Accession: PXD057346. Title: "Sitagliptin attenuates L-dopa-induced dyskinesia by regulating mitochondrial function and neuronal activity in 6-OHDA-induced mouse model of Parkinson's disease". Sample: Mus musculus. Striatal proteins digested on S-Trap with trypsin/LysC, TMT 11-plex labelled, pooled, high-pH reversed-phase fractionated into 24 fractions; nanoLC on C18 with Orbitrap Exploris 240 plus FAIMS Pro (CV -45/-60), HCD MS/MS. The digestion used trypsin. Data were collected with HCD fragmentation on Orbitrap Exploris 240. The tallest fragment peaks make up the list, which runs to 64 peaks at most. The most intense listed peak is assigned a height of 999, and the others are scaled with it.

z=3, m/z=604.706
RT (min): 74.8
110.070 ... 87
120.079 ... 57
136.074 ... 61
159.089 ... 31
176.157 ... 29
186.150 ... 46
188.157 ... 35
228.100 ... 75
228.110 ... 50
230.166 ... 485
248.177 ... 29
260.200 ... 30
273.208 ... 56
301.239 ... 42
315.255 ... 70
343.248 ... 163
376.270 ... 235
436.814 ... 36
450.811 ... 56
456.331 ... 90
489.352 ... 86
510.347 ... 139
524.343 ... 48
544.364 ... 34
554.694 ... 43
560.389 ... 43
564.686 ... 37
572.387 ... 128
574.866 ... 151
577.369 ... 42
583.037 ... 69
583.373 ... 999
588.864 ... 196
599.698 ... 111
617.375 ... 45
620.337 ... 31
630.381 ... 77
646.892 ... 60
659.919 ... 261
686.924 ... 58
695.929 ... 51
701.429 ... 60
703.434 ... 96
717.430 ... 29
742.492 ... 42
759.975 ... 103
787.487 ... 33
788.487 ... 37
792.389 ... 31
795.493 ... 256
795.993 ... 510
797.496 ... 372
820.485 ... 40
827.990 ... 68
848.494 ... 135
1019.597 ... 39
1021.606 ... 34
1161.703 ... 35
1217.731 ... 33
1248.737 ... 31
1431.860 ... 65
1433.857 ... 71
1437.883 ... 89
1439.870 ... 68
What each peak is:
| m/z | ion |
|---|---|
| 376.270 | y1 +K[TMT6plex] |
| 489.352 | y2 +I |
| 343.248 | b1 +[TMT6plex]-L |
| 456.331 | b2 +L |
| 450.811 | b4^2+ +SK[TMT6plex] |
| 524.343 | b5^2+ +F |
| 588.864 | b6^2+ +E |
| 572.387 | y3-64 |
| 701.429 | y4-64 |
| 848.494 | y5-64 |
| 315.255 | a1 |
| 583.373 | precursor-64^3+ |
| 120.079 | imm. F |
| 230.166 | whole tag |
Hits:
  [TMT6plex]-LLSK[TMT6plex]FEM[Oxidation]IK[TMT6plex] (90%)
Mods: a TMT 6/10/11-plex tag on the N-terminus, a TMT 6/10/11-plex tag on K4, oxidation on M7 and a TMT 6/10/11-plex tag on K9
Chemical formula: C76[13C]12H149N14[15N]3O20S
Calculated monoisotopic mass: 1811.1199 Da
Share of listed intensity explained: 42%
Neutral mass: 1811.096 Da
Residues the ladder does not order: S3-K4